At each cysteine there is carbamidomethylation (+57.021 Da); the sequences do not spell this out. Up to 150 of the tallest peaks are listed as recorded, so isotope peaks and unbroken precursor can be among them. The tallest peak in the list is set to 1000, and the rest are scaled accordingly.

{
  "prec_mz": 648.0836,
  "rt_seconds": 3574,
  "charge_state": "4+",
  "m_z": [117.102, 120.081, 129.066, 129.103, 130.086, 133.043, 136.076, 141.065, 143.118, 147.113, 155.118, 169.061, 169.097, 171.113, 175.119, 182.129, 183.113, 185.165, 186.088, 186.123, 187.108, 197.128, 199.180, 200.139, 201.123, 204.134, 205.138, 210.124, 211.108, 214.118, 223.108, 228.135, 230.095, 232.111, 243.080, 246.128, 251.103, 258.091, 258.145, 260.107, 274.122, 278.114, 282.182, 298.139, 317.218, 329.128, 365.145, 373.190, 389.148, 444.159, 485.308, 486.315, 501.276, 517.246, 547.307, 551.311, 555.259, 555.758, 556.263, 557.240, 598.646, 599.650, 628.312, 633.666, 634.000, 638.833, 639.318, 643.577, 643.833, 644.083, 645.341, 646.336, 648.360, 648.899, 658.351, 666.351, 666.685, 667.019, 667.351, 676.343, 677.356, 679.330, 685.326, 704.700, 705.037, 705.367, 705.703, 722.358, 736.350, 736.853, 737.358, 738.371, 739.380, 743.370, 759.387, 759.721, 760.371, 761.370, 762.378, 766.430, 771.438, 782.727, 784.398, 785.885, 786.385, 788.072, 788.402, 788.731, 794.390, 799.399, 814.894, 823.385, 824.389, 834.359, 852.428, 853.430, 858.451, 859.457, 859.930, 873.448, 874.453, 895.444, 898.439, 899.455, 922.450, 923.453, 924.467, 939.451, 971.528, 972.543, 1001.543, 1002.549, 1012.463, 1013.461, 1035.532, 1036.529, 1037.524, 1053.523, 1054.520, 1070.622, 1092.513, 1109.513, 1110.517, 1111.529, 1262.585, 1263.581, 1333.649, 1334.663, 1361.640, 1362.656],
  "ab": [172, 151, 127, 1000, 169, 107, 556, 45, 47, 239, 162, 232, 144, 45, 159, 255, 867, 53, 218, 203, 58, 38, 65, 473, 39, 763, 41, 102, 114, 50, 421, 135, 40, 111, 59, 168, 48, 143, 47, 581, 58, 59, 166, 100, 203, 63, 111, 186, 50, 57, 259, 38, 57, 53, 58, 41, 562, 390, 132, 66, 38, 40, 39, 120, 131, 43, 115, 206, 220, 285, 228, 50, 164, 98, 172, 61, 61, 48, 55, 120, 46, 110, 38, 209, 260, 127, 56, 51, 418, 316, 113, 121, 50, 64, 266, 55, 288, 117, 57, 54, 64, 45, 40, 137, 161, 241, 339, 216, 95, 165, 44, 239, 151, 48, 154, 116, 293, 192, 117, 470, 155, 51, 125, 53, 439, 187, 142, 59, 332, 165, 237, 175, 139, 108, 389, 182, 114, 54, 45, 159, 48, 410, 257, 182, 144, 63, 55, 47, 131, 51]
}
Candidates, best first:
  QVSYNVIRDENGNVKLDCPAIGK 0.99
Error: +1.4 ppm
Bond coverage: 11 of 22
Neutral mass: 2588.305 Da
Annotated peaks: 129.103 -> y1-18, 204.134 -> y2, 136.076 -> imm(Y), 200.139 -> a2, 873.448 -> y8, 736.350 -> b13-18^2+, 788.402 -> y21^3+ isotope, 736.853 -> b13-18^2+ isotope, 760.371 -> y7, 644.083 -> p-17^4+ isotope, 705.037 -> y19^3+ isotope, 485.308 -> y5, 788.072 -> y21^3+, 147.113 -> y1, 1001.543 -> y9, 645.341 -> y6, 643.833 -> p-17^4+, 788.731 -> y21^3+ 2nd isotope, 704.700 -> y19^3+, 643.577 -> p-18^4+, 186.123 -> y2-18, 317.218 -> y3, 1002.549 -> y9 isotope, 130.086 -> y1-17, 282.182 -> int PAI, 786.385 -> b14-17^2+, 874.453 -> y8 isotope, 785.885 -> b14-18^2+, 228.135 -> b2, 634.000 -> y17^3+ isotope, 705.367 -> y19^3+ 2nd isotope, 633.666 -> y17^3+, 761.370 -> y7 isotope, 211.108 -> b2-17, 737.358 -> b13-18^2+ 2nd isotope, 365.145 -> int SYN, 679.330 -> b12-18^2+, 133.043 -> imm(C(cam)), 210.124 -> b2-18, 298.139 -> b3-17, 329.128 -> int CPA, 187.108 -> y2-17, 762.378 -> y7 2nd isotope, 501.276 -> y9^2+, 705.703 -> y19^3+ 3rd isotope, 517.246 -> int KLDC, 389.148 -> int LDC, 205.138 -> y2 isotope, 628.312 -> y6-17, 486.315 -> y5 isotope

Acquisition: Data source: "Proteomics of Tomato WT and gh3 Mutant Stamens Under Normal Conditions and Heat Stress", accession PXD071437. Sample species: Solanum lycopersicum. Sample details: strain: Micro-Tom; material: stamens from 10 mm floral buds. The peptides result from digestion with trypsin. Source instrument: Q Exactive.